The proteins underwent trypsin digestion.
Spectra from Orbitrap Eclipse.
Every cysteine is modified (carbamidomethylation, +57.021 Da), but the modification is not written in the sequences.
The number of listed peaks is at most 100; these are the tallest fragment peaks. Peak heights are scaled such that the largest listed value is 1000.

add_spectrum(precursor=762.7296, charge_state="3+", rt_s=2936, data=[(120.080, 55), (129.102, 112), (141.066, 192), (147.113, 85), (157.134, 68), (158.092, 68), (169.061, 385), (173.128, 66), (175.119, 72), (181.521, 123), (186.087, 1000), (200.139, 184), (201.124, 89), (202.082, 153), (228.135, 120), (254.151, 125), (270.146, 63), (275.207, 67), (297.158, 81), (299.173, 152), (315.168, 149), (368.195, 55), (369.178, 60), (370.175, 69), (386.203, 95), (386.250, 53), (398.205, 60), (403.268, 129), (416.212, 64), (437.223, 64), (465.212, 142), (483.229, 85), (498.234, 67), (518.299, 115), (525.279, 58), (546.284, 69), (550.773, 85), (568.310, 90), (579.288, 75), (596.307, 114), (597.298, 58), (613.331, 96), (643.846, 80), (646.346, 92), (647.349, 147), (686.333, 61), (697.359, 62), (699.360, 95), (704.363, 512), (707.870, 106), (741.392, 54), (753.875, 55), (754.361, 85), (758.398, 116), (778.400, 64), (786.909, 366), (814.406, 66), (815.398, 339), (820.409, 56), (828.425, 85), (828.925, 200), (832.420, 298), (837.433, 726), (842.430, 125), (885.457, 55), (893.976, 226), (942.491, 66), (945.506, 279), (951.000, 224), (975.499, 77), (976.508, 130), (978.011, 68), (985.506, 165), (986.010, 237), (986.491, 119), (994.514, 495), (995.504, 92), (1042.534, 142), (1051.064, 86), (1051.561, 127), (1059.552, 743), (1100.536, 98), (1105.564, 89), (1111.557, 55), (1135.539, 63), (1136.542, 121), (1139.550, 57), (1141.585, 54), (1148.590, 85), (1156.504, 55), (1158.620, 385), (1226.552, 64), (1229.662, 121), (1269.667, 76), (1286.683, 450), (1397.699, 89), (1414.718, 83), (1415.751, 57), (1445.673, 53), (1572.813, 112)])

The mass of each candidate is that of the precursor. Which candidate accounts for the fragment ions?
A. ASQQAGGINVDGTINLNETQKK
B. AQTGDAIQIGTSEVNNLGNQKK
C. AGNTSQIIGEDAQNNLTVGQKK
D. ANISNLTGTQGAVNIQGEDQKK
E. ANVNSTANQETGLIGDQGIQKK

Option D.

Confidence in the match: 0.99
Labelled peaks: 129.102 is y1-H2O, 147.113 is y1, 158.092 is a2, 169.061 is b2-NH3, 173.128 is internal IS-CO, 186.087 is b2, 200.139 is internal NI-CO, 201.124 is internal IS, 202.082 is internal SN, 228.135 is internal NI, 275.207 is y2, 299.173 is b3, 315.168 is y5-H2O++, 368.195 is b4-H2O, 369.178 is b4-NH3, 386.203 is b4, 386.250 is y3-NH3, 403.268 is y3, 483.229 is b5-NH3, 518.299 is y4, 596.307 is b6-NH3, 613.331 is b6, 643.846 is y12++, 647.349 is y5, 697.359 is b7-NH3, 699.360 is y13-NH3++, 704.363 is y6, 707.870 is y13++, 758.398 is y14++, 778.400 is y15-NH3++, 786.909 is y15++, 814.406 is y7-H2O, 815.398 is y7-NH3, 828.425 is y16-H2O++, 828.925 is y16-NH3++, 832.420 is y7, 837.433 is y16++, 885.457 is y17-NH3++, 893.976 is y17++, 942.491 is y18-NH3++, 945.506 is y8, 951.000 is y18++, 985.506 is y19-H2O++, 986.010 is y19-NH3++, 994.514 is y19++, 1042.534 is y9-NH3, 1051.064 is y20++, 1051.561 is y20++ 13C, 1059.552 is y9, 1111.557 is b12-NH3, 1141.585 is y10-NH3, 1158.620 is y10, 1229.662 is y11, 1269.667 is y12-NH3, 1286.683 is y12, 1397.699 is y13-NH3, 1414.718 is y13, 1572.813 is y15